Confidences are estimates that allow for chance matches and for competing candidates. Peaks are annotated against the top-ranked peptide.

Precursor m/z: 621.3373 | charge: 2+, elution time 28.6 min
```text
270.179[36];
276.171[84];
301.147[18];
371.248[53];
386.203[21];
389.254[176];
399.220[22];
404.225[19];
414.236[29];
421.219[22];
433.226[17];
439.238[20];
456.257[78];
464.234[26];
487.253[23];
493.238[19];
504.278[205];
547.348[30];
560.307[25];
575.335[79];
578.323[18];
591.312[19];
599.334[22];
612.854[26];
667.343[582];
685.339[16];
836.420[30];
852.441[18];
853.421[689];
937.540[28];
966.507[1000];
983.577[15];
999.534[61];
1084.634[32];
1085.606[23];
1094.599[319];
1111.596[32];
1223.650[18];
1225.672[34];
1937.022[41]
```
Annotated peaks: 276.171 [b2]; 371.248 [b3-H2O]; 386.203 [y3-NH3]; 389.254 [b3]; 487.253 [y4-NH3]; 504.278 [y4]; 575.335 [b4]; 667.343 [y5]; 853.421 [y6]; 966.507 [y7]; 1094.599 [y8]
Leading candidate: FKLWYTLDR
Probability: 99%
Mods: none
Monoisotopic mass: 1240.6604 Da
Precursor error: -0.3 ppm
Bond coverage: 5 of 8
Source protein: NADH-cytochrome b5 reductase 3 (CYB5R3, P00387)
Protein's organism: Homo sapiens
Measured neutral mass: 1240.660 Da
Residues whose order the peaks leave open: T6-R9

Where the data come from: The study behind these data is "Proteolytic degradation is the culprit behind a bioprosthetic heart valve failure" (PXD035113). Organism: Homo sapiens. Protease for the digest: trypsin. Instrument for these spectra: maXis.